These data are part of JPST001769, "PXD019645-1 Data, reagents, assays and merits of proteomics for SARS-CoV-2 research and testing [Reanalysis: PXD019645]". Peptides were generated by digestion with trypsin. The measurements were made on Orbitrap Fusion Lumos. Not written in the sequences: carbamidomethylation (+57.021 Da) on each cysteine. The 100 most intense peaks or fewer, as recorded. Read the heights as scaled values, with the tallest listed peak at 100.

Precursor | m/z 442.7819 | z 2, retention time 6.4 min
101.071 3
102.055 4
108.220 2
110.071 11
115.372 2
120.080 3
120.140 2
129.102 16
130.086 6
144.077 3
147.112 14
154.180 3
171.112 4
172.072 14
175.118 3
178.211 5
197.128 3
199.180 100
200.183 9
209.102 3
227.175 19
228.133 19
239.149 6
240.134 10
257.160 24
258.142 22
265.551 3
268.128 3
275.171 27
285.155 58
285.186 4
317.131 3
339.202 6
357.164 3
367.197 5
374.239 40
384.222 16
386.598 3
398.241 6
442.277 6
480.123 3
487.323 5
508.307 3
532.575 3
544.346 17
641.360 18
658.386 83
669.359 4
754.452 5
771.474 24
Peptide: IINGIVQK
Confidence: 99%
Modified residues: none | Calculated monoisotopic mass: 883.5491 Da | Intensity explained: 84% | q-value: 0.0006
Assigned peaks: 101.071: immonium Q | 129.102: y1-H2O+ | 130.086: y1-NH3+ | 144.077: int. NG-CO | 147.112: y1+ | 171.112: int. GI | 172.072: int. NG | 199.180: a2+ | 200.183: a2+ isotope | 227.175: b2+ | 228.133: int. IN | 257.160: y2-H2O+ | 258.142: y2-NH3+ | 275.171: y2+ | 285.155: int. ING | 374.239: y3+ | 384.222: int. NGIV | 398.241: b4+ | 487.323: y4+ | 544.346: y5+ | 641.360: y6-NH3+ | 658.386: y6+ | 754.452: y7-NH3+ | 771.474: y7+